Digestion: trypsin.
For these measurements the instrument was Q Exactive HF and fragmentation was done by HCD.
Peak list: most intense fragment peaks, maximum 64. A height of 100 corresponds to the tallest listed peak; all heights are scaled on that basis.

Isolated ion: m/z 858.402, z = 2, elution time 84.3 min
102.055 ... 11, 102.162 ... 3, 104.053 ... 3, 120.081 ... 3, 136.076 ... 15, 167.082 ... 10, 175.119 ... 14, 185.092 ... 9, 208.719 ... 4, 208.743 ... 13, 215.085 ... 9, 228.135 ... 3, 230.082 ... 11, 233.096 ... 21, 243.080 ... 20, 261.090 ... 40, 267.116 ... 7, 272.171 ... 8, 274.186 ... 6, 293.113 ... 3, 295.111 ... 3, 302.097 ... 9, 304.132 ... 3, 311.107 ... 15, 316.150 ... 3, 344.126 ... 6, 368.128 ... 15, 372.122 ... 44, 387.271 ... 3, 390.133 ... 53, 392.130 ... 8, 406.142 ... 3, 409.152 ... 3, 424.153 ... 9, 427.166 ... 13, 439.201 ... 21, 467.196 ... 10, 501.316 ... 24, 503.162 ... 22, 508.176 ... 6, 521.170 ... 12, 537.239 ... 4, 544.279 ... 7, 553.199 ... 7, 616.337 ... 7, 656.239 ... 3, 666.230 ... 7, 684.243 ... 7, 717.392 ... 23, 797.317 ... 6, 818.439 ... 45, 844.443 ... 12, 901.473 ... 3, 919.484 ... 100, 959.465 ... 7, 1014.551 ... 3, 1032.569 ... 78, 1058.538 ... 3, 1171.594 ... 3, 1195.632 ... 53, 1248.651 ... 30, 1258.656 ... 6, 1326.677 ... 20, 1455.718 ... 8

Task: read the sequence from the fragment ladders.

The precursor at m/z 858.402, charge 2+, has a neutral mass of 1714.789 Da.

y series | from C-terminus | start H2O + H+ (19.018):
y1 175.119: +156.101 = R
y2 274.186: +99.067 = V
y3 387.271: +113.085 = L/I
y4 501.316: +114.045 = N
y5 616.337: +115.021 = D
y6 717.392: +101.055 = T
y7 818.439: +101.047 = T
y8 919.484: +101.045 = T
y9 1032.569: +113.085 = L/I
y10 1195.632: +163.063 = Y
y11 1326.677: +131.045 = M
y12 1455.718: +129.041 = E
Last y ion to MH+: 260.08 = a mass that would fit E + M

From a start of one proton (1.007), the b ions read from the N-terminal end:
b2 261.090: +260.083 = a mass that would fit E + M
b3 390.133: +129.043 = E
b4 521.170: +131.037 = M
b5 684.243: +163.073 = Y
b6 797.317: +113.074 = L/I

The steps fix [gap 260.083]EMYLTTTDNLVR, where a mass stands for residues that they leave open. Leu and Ile weigh the same, so both are written L.

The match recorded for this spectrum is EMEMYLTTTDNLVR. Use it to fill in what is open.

260.083 = EM (calculated 260.083)
Peptide mass: 1714.791 Da (calculated).

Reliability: 0.99
Peaks accounted for:
102.055 → a1+
104.053 → imm M
136.076 → imm Y
175.119 → y1+
228.135 → int. NL
233.096 → a2+
243.080 → b2-H2O+
261.090 → b2+
267.116 → int. MY-CO
274.186 → y2+
295.111 → int. MY
372.122 → b3-H2O+
387.271 → y3+
390.133 → b3+
392.130 → int. MEM
406.142 → int. EMY-H2O
424.153 → int. EMY
501.316 → y4+
503.162 → b4-H2O+
521.170 → b4+
537.239 → int. EMYL
616.337 → y5+
656.239 → a5+
666.230 → b5-H2O+
684.243 → b5+
717.392 → y6+
797.317 → b6+
818.439 → y7+
901.473 → y8-H2O+
919.484 → y8+
1014.551 → y9-H2O+
1032.569 → y9+
1195.632 → y10+
1326.677 → y11+
1455.718 → y12+